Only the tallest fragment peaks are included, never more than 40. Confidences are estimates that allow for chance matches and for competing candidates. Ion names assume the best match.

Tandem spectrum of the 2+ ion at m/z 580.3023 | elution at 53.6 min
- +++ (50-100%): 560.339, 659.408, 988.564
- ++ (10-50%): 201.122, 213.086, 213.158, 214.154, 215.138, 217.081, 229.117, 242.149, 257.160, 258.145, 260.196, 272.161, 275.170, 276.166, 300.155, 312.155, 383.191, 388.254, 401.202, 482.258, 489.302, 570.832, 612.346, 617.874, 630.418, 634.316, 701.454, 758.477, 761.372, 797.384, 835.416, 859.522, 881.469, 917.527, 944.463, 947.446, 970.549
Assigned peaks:
275.170  y2
388.254  y3
761.372  y6
947.446  y7
213.158  b2
257.160  y2-H2O
258.145  y2-NH3
Proposed peptide: VLWEEDLQK (fair, 70%) / something unlisted (speculative, 30%)
Precursor neutral mass: 1158.590 Da

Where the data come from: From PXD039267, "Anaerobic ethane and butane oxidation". Sample conditions: organism: enrichment culture dominated by Candidatus Alkanivorans nitratireducens; material: enrichment culture cells; treatment: butane and nitrate; time: Phase 2 (nitrite reduction after nitrate depletion); setting: anaerobic bioreactor. The proteins underwent trypsin digestion. Spectra were recorded on Q Exactive using HCD fragmentation.